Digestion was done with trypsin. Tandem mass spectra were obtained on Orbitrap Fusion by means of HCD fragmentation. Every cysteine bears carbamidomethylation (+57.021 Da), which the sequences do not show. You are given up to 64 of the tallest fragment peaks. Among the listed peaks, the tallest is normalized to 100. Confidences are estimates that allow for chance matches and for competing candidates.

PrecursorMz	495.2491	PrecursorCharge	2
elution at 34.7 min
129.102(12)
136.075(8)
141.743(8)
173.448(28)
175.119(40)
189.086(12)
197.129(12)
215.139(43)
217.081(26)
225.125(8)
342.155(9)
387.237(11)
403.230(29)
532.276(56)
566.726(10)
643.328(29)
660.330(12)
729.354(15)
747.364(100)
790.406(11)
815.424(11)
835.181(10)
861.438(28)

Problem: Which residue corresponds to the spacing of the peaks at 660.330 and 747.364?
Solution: Measured gap 87.034 versus residue mass 87.032: a match to serine (S).

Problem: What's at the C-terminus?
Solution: R = arginine.

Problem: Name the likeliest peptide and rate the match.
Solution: ELSQEVER
Confidence in the match: 99%

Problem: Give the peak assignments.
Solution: 175.119 = y1, 403.230 = y3, 532.276 = y4, 660.330 = y5, 747.364 = y6, 729.354 = y6-H2O, 225.125 = b2-H2O, 215.139 = a2

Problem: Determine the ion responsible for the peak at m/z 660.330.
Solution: What appears at m/z 660.330 is y5, namely the last 5 residues (QEVER), charge 1+.

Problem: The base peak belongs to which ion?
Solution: It is y6 at m/z 747.364: the last 6 residues (SQEVER), charge 1+.